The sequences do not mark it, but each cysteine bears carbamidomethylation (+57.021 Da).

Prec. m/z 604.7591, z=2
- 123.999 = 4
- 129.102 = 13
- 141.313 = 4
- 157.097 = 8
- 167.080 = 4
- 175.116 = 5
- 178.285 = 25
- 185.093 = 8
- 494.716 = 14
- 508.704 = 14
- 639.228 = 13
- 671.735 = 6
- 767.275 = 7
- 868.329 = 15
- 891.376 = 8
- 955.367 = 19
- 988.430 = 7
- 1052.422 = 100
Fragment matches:
639.228 y5
868.329 y7 +TQ
955.367 y8 +S
1052.422 y9 +P
157.097 b2 +GV
129.102 a2
167.080 int. PS-H2O
185.093 int. PS
Likeliest peptide: GVPSTQDDM[Oxidation]DK
Confidence: 0.99
Mods: oxidation on M9
Precursor mass error: +0.8 ppm
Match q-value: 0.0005
From protein: LD30155p (lost, Q9VN21)
Protein's organism: Drosophila melanogaster

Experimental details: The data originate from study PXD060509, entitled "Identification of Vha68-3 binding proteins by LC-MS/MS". The sample analysed here came from Drosophila melanogaster. Sample conditions: strain: S2 cell line; material: cells; extract: anti-HA immunoprecipitate, in-gel digest. The protease used was trypsin. Note that the instrument was Orbitrap Fusion Lumos. Fragment m/z values are singly charged equivalents where a charge could be assigned, and as recorded otherwise.